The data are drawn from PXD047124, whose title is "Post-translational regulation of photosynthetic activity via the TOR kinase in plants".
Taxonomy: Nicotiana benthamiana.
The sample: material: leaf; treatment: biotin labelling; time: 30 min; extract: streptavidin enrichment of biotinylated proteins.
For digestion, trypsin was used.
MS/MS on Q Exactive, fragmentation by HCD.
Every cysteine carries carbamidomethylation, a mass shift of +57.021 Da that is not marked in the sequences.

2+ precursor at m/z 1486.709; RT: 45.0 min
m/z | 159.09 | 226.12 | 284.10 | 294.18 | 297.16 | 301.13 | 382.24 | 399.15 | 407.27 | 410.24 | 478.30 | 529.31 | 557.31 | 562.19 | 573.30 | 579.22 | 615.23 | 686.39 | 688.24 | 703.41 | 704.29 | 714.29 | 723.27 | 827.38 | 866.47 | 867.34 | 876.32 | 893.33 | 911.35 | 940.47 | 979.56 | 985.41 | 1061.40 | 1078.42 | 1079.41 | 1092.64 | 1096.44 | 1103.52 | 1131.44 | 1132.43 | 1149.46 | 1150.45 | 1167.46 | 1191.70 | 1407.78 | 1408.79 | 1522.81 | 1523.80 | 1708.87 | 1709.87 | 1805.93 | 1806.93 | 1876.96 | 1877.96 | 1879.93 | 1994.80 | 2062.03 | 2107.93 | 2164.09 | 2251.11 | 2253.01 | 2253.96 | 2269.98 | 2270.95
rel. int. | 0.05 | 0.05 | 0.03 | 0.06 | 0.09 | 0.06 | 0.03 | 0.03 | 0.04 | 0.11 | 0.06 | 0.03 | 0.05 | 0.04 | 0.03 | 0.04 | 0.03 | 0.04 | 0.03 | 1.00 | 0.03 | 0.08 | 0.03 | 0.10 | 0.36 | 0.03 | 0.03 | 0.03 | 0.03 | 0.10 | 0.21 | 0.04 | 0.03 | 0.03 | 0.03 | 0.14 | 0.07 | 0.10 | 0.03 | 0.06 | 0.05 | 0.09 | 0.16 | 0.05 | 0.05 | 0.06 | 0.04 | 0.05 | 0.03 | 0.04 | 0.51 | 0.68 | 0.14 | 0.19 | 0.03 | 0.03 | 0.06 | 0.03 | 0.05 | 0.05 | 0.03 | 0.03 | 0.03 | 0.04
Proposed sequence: WNYDGSSTGQAPGEDSEVILYPQAIFK
Assignment confidence: fairly high
Chemical formula: C134H194N32O45 | Bonds covered: 17 of 26 | Order not shown by the fragments: W1-N2, Y3-D4, G5-S6, S7-T8, G9-Q10, G13-E14, S16-E17, P22-Q23, F26-K27
Explained peaks:
mz,ion
294.18,y2
407.27,y3
478.30,y4
703.41,y6
866.47,y7
979.56,y8
1092.64,y9
1191.70,y10
1407.78,y12
1522.81,y13
1708.87,y15
1805.93,y16
1876.96,y17
2062.03,y19
301.13,b2
579.22,b4
723.27,b6
911.35,b8
1096.44,b10
1167.46,b11
2269.98,b21
284.10,b2-NH3
562.19,b4-NH3
893.33,b8-H2O
1078.42,b10-H2O
1079.41,b10-NH3
1149.46,b11-H2O
1150.45,b11-NH3
226.12,internal PQ
297.16,internal QAP
399.15,internal PGED
410.24,internal PQAI
557.31,internal PQAIF
615.23,internal PGEDSE
159.09,imm W
1408.79,y12 isotope
1523.80,y13 isotope
1709.87,y15 isotope
1806.93,y16 isotope
1877.96,y17 isotope